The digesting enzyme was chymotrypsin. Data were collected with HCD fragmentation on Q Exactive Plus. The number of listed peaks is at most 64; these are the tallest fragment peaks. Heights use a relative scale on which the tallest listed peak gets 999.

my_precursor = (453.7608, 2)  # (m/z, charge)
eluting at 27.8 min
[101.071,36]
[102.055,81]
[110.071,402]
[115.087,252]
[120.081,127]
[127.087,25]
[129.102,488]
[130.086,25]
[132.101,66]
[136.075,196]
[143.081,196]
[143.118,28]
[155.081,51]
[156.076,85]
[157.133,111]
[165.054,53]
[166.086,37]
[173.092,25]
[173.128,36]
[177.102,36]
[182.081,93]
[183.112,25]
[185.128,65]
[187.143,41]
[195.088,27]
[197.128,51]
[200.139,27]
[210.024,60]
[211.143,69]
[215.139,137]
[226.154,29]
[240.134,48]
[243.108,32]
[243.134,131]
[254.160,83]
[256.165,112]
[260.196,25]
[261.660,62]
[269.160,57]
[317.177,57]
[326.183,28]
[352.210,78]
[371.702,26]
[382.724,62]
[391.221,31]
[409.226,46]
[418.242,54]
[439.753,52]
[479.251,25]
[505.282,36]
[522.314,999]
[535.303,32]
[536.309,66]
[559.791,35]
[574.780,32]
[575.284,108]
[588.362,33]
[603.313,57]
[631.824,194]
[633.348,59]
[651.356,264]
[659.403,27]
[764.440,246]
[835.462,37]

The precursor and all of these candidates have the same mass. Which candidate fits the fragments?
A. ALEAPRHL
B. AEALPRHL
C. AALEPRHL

C (AALEPRHL). Ion types: b and y; matched: 7 for A, 6 for B and 11 for C.

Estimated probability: 99%
Labelled peaks: 132.101 y1, 269.160 y2, 522.314 y4, 261.660 y4++, 651.356 y5, 326.183 y5++, 764.440 y6, 382.724 y6++, 418.242 y7++, 143.081 b2, 256.165 b3, 505.282 y4-NH3, 633.348 y5-H2O, 317.177 y5-H2O++, 115.087 a2, 157.133 internal-AL-CO, 185.128 internal-AL, 215.139 internal-LE-CO, 243.134 internal-LE, 254.160 internal-PR, 391.221 internal-PRH, 102.055 imm(E), 110.071 imm(H)